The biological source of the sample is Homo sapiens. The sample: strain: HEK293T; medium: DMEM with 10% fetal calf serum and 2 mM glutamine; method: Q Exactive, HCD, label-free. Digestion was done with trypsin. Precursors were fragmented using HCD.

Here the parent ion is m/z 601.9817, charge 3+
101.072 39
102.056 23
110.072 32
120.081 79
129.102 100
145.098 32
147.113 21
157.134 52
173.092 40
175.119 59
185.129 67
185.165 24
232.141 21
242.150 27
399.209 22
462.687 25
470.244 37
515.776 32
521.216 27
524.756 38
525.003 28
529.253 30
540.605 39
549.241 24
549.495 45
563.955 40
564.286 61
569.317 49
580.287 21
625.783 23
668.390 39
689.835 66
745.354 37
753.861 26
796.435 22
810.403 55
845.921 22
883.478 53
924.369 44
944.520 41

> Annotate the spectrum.
y1 175.12
y2 232.14
y4 521.22
y7 924.37
y7++ 462.69
y10++ 625.78
y11++ 689.84
y12++ 753.86
y13++ 810.40
y13+++ 540.61
y14++ 845.92
y14+++ 564.29
b2 185.13
y12-NH3++ 745.35
a2 157.13
imm Q 101.07
imm E 102.06

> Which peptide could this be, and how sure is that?
* LALQKNVIC[Carbamidomethyl]DKC[Carbamidomethyl]EGR [99%]